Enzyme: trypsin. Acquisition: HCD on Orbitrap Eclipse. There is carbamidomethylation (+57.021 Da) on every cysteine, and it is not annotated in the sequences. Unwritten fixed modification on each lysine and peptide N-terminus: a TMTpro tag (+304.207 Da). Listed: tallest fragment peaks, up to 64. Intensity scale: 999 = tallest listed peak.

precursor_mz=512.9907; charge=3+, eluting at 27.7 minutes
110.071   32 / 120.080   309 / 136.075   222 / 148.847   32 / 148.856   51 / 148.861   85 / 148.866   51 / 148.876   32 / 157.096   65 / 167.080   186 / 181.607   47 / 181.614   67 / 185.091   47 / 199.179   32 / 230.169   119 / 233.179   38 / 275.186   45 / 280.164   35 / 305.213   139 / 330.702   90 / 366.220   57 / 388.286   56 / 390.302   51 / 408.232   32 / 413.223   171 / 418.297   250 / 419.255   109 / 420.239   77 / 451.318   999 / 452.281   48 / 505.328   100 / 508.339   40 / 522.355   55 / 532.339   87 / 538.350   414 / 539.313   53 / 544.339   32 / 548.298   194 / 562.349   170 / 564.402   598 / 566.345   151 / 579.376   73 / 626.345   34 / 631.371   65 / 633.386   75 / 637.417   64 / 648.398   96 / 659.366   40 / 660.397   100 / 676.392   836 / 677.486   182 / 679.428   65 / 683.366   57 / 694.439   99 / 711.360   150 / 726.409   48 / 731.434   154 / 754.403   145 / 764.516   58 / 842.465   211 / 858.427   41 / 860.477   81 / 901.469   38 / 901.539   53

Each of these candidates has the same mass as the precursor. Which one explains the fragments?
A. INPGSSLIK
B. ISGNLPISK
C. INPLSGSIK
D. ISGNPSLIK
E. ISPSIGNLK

D fits best.

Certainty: very strong
Fragment matches: 157.096 internal PS-CO, 167.080 internal PS-H2O, 185.091 internal PS, 305.213 tag ion, 390.302 a1, 418.297 b1, 451.318 y1, 505.328 b2, 544.339 b3-H2O, 562.349 b3, 564.402 y2, 648.398 a4, 659.366 b4-NH3, 676.392 b4, 677.486 y3, 764.516 y4, 842.465 b6-H2O, 860.477 b6